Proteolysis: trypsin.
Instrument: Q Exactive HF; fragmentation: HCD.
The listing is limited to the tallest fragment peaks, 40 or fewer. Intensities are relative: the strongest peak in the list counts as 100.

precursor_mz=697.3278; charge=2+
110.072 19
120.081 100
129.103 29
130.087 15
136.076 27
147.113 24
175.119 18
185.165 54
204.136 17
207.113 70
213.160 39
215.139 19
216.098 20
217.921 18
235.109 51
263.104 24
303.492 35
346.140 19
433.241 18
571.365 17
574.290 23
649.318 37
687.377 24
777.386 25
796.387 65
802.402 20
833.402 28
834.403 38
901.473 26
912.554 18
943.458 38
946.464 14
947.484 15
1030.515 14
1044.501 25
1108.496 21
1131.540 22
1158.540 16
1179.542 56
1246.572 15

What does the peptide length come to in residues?
11 residues.

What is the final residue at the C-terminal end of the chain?
Lysine, i.e. K.

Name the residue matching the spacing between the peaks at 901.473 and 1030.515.
gap=129.042; residue=glutamate (E); residue mass=129.043

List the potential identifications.
FDTEVDITYYK, probability 0.99

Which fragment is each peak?
- 147.113: y1+
- 574.290: y4+
- 687.377: y5+
- 802.402: y6+
- 901.473: y7+
- 1030.515: y8+
- 1246.572: y10+
- 263.104: b2+
- 129.103: y1-H2O+
- 130.087: y1-NH3+
- 346.140: b3-H2O+
- 235.109: a2+
- 120.081: immonium F
- 136.076: immonium Y

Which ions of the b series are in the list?
b2.